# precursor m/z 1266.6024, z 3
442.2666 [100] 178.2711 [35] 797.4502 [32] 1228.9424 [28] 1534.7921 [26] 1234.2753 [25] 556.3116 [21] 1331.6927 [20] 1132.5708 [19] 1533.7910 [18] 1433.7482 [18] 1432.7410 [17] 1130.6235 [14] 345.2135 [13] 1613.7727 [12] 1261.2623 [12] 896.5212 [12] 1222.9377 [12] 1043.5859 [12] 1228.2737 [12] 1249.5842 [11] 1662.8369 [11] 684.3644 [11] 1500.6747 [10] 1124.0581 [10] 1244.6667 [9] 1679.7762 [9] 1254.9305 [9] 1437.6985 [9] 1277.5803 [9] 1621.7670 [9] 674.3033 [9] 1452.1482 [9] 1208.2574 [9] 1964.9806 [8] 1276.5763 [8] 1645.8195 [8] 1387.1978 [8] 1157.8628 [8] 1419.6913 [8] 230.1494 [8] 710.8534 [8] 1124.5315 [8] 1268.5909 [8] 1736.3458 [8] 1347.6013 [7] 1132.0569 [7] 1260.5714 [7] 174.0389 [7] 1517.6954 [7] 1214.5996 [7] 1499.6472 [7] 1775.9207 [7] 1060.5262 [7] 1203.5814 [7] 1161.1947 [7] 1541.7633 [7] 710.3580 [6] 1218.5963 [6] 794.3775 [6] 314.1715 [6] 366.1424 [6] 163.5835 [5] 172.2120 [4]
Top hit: KTS[Phospho]NSNLNSHLASTPTTSTNQTTSNSFVLQNPPTK
Posterior probability: 0.35
Lower-ranked matches: KTSNS[Phospho]NLNSHLASTPTTSTNQTTSNSFVLQNPPTK, probability 0.30; KTSNSNLNS[Phospho]HLASTPTTSTNQTTSNSFVLQNPPTK, probability 0.25; KT[Phospho]SNSNLNSHLASTPTTSTNQTTSNSFVLQNPPTK, probability 0.05
Same sequence; the site is what is uncertain.
Measured neutral mass: 3796.785 Da
Ions assigned (first sequence): 442.27 y(4); 797.45 y(7); 1534.79 y(14)+i; 556.31 y(5); 1331.69 y(12); 1132.57 y(21)²⁺+i; 1533.79 y(14); 1433.75 y(13)+i; 1432.74 y(13); 1130.62 y(10); 345.21 y(3); 896.52 y(8); 1043.59 y(9); 684.36 y(6); 1244.67 y(11); 1437.70 b(14)-H3PO4; 1277.58 b(24)²⁺; 1621.77 b(30)²⁺; 674.30 b(12)²⁺; 1276.58 b(11); 230.15 b(2); 1268.59 b(24)-H2O²⁺; 1347.60 b(12); 1132.06 y(21)²⁺; 1517.70 b(14)-H2O; 1775.92 y(16)

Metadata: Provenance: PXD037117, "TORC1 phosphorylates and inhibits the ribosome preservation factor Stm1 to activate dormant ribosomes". Organisms in this study: Saccharomyces cerevisiae and Homo sapiens. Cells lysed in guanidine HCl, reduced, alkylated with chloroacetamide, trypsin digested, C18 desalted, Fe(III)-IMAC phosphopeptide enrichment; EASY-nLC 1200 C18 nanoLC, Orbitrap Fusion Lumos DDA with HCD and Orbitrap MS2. Conditions of this sample: extract: phosphopeptides (Fe(III)-IMAC enrichment). Instrument | Orbitrap Fusion Lumos.